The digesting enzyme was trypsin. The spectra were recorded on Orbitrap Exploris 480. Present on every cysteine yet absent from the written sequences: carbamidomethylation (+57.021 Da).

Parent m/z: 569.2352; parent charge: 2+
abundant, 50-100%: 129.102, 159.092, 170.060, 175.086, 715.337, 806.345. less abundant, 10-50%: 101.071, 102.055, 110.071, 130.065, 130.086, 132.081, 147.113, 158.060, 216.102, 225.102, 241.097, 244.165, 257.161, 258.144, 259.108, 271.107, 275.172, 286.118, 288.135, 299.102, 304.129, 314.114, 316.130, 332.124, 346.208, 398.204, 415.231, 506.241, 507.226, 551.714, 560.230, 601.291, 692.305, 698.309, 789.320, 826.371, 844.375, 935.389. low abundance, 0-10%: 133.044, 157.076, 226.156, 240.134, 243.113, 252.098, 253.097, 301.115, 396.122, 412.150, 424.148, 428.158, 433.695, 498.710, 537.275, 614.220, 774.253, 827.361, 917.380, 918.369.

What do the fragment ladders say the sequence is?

Precursor (2+) at m/z 569.2352: neutral mass 1136.456 Da.

Reading the y ions from the C-terminus, with water plus a proton (19.018) as the start:
y1 147.113: +128.095 = K
y2 275.172: +128.059 = Q
y3 346.208: +71.036 = A
y4 506.241: +160.033 = C(+57.02)
y 692.305: +186.064 = a gap, perhaps W, or A + D, or E + G
y 806.345: +114.040 = N
y 935.389: +129.044 = E
Remainder from the last y ion to MH+: 202.07 = a gap, perhaps A + M, or D + S

Reading, N- to C-terminus: {202.07}EN{186.064}CAQK (unresolved stretches are given as masses).

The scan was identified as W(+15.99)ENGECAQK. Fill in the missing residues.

Gap 202.07 -> W(+15.99) (202.074)
Gap 186.064 -> GE (186.064)
Its calculated mass is 1136.456 Da, and the precursor gives 1136.456.

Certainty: high, 90%
Ion assignments: 101.071: immonium Q, 102.055: immonium E, 129.102: y1-H2O+, 130.086: y1-NH3+, 133.044: immonium C(cam), 147.113: y1+, 159.092: immonium W, 175.086: a1+, 257.161: y2-H2O+, 258.144: y2-NH3+, 275.172: y2+, 301.115: internal-ENG, 304.129: a2+, 314.114: b2-H2O+, 332.124: b2+, 346.208: y3+, 428.158: b3-H2O+, 506.241: y4+, 560.230: precursor-H2O++, 614.220: b5-H2O+, 692.305: y6+, 774.253: b6-H2O+, 789.320: y7-NH3+, 806.345: y7+, 917.380: y8-H2O+, 918.369: y8-NH3+, 935.389: y8+